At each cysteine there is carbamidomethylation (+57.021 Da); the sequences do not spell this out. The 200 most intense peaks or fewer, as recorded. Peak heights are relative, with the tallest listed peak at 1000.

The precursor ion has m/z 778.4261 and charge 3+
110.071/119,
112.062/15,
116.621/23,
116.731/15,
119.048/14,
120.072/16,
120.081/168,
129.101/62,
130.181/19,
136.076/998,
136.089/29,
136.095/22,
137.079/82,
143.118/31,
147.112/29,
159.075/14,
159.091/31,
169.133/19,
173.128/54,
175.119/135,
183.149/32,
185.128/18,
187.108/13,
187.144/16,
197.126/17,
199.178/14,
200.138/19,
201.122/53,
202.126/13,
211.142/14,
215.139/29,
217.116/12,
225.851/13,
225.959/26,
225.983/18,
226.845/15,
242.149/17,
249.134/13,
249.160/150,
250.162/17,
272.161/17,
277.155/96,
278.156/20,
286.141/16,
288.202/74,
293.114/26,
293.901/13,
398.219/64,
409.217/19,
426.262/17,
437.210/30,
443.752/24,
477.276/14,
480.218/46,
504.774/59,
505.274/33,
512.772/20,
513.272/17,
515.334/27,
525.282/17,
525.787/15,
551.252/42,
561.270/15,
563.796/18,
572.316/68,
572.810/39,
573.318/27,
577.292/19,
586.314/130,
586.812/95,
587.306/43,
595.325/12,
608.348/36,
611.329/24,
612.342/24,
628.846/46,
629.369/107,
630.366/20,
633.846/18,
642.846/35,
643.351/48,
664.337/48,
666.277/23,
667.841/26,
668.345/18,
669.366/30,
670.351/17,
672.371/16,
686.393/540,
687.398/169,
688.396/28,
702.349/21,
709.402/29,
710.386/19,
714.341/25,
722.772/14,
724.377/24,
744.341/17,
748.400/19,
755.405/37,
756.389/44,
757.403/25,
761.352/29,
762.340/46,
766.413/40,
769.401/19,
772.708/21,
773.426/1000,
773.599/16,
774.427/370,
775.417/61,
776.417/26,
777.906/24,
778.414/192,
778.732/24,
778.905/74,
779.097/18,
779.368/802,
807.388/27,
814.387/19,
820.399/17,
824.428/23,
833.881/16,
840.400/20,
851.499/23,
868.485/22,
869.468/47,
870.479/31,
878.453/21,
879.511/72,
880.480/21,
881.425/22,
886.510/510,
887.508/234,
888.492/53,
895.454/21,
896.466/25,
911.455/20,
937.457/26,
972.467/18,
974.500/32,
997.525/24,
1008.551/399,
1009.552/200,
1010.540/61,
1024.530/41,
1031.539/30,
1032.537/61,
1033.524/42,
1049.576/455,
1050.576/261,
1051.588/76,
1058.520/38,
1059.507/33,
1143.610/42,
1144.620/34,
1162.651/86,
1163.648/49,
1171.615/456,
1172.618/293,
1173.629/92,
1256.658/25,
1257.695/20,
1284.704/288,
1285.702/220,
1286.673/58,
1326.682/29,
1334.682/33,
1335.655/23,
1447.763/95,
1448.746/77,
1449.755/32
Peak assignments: 175.119 = y1; 288.202 = y2; 515.334 = y4; 629.369 = y5; 686.393 = y6; 773.426 = y7; 886.510 = y8; 443.752 = y8++; 1049.576 = y9; 525.282 = y9++; 1162.651 = y10; 398.219 = b3; 608.348 = b5; 709.402 = b6; 766.413 = b7; 879.511 = b8; 1008.551 = b9; 504.774 = b9++; 1171.615 = b10; 586.314 = b10++; 1284.704 = b11; 642.846 = b11++; 1447.763 = b12; 724.377 = b12++; 824.428 = b14++; 136.089 = y2-NH3++; 612.342 = y5-NH3; 669.366 = y6-NH3; 755.405 = y7-H2O; 756.389 = y7-NH3; 868.485 = y8-H2O; 869.468 = y8-NH3; 1032.537 = y9-NH3; 775.417 = y13-H2O++; 748.400 = b7-H2O; 633.846 = b11-H2O++; 159.075 = int(TG); 173.128 = int(LS-CO); 187.144 = int(LT-CO); 201.122 = int(LS); 215.139 = int(LT); 249.160 = int(YL-CO); 272.161 = int(LTG); 277.155 = int(YL); 293.114 = int(EY); 110.071 = immonium H; 120.081 = immonium F; 136.076 = immonium Y; 137.079 = immonium Y 13C; 202.126 = int(LS) 13C; 250.162 = int(YL-CO) 13C; 278.156 = int(YL) 13C; 505.274 = b9++ 13C; 525.787 = y9++ 13C; 586.812 = b10++ 13C; 643.351 = b11++ 13C; 687.398 = y6 13C; 688.396 = y6 13C2; 774.427 = y7 13C; 870.479 = y8-NH3 13C; 887.508 = y8 13C; 1009.552 = b9 13C; 1050.576 = y9 13C; 1051.588 = y9 13C2; 1163.648 = y10 13C; 1172.618 = b10 13C; 1173.629 = b10 13C2; 1285.702 = b11 13C
Proposed peptide: IFHPLTGLEYLYLSGNNILR (near certain, 99%)
Theoretical neutral mass: 2332.2580 Da
Precursor mass error: -0.6 ppm
Cleavages seen: 15 of 19
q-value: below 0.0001
Order not shown by the fragments: I1-H3, P4-L5, N17-I18

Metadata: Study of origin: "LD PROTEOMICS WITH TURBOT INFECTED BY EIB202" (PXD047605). Derived from Scophthalmus maximus. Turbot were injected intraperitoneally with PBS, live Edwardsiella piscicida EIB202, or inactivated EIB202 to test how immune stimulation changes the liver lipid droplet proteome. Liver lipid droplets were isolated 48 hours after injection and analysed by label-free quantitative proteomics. Experimental condition: material: liver lipid droplets; time: 48 hours post-injection; treatment: PBS injection (control). Proteins were digested with trypsin. The instrument in this experiment was Q Exactive HF; ions were fragmented by HCD.